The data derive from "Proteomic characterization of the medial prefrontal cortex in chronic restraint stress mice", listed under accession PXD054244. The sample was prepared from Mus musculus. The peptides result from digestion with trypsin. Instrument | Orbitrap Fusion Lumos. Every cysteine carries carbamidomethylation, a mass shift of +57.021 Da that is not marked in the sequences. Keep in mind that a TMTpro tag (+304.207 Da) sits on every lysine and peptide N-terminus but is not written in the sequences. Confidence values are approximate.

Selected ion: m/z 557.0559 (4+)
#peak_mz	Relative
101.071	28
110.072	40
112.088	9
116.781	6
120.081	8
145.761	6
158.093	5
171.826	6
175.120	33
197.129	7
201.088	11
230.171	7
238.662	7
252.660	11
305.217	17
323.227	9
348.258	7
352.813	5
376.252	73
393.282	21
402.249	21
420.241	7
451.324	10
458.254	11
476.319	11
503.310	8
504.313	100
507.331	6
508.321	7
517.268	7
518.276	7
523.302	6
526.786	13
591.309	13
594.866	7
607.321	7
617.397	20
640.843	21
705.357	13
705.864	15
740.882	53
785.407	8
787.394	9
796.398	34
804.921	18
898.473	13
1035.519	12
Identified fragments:
101.071,Imm-Q
110.072,Imm-H
112.088,Imm-R-17
158.093,y1-17
175.120,y1
201.088,int AE
305.217,cleaved tag
348.258,a1
376.252,b1
402.249,y3
458.254,y7^2
476.319,a2
504.313,b2
517.268,y4
518.276,y8-17^2
526.786,y8^2
591.309,y9^2
617.397,b3
640.843,y10^2
705.357,y11^2
705.864,y11^2 13C
740.882,y12^2
796.398,y13-17^2
804.921,y13^2
898.473,y7-17
1035.519,y8-17
Interpretation: AQLQAEVEHLREDNLR
Match probability: 99%
Modifications: only the fixed ones; Formula: C88[13C]7H158N28[15N]2O31; Calculated mass: 2224.1885 Da; Bond coverage: 12 of 15; Protein's organism: Mus musculus; Order not fixed by the main ion series: L10-E12, N14-L15